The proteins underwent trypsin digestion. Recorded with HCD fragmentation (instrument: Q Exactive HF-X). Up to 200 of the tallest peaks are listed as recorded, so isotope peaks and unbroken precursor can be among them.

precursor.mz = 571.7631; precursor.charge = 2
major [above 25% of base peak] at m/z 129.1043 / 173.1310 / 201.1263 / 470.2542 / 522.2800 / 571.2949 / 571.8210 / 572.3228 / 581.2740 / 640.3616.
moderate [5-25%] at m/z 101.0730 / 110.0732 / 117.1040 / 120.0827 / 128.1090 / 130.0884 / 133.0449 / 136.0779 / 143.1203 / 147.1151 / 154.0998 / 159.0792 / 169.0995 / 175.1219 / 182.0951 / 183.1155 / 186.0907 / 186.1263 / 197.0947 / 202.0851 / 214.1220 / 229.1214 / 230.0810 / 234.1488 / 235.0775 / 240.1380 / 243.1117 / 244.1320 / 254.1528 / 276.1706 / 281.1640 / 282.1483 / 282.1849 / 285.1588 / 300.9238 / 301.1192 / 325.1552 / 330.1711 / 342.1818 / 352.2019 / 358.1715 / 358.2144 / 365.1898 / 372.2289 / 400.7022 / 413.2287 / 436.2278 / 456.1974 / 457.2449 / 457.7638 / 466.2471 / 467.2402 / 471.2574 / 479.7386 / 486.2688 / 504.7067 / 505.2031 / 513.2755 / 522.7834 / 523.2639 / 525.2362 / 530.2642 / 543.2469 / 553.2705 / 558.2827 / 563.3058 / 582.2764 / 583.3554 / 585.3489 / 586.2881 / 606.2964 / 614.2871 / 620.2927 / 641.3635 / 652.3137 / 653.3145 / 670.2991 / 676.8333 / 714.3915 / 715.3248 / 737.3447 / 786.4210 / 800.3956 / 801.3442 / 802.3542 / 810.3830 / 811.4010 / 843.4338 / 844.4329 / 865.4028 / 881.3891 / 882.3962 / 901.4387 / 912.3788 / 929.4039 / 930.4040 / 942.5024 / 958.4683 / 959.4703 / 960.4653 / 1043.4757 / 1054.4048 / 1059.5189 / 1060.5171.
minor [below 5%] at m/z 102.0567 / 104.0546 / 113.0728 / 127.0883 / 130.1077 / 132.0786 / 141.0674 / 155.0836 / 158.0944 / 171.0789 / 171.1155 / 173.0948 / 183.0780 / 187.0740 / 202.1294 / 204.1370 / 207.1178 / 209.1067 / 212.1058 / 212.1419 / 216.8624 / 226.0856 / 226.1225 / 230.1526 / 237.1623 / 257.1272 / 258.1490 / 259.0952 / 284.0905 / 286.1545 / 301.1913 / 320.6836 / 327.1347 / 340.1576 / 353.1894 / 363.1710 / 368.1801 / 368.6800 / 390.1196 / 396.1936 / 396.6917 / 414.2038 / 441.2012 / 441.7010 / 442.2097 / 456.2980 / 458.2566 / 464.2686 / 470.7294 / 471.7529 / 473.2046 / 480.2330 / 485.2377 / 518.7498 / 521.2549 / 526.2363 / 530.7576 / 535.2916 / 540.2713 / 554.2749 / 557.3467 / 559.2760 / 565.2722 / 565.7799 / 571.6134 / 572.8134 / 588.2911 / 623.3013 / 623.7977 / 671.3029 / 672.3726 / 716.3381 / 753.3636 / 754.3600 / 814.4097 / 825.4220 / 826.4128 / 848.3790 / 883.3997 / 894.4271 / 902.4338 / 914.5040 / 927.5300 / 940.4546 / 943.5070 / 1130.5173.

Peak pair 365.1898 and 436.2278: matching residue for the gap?
Gap of 71.0380 observed, consistent with residue mass 71.0371 for alanine (A).

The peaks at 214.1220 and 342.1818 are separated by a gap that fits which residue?
Spacing 128.0598 -> glutamine (Q), residue mass 128.0586.

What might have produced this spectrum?
VNQMM(ox)SAMSK
Confidence in the match: 98%

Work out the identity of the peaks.
mz,ion
147.12,y1
234.15,y2
365.19,y3
436.23,y4
523.26,y5
670.30,y6
801.34,y7
929.40,y8
214.12,b2
342.18,b3
129.10,y1-H2O
130.09,y1-NH3
737.34,y7-CH4SO
865.40,y8-CH4SO
912.38,y8-NH3
197.09,b2-NH3
325.16,b3-NH3
456.20,b4-NH3
186.13,a2
101.07,imm(Q)
104.05,imm(M)
130.11,y1-H2O 13C
671.30,y6 13C
802.35,y7 13C
930.40,y8 13C

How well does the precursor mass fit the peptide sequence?
With a calculated m/z of 571.7538, the error comes to +16.3 ppm.

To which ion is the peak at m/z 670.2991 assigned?
m/z 670.2991 corresponds to y6, i.e. the last 6 residues (MSAMSK), charge 1+.

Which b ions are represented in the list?
b2 and b3.

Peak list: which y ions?
y1, y2, y3, y4, y5, y6, y7 and y8.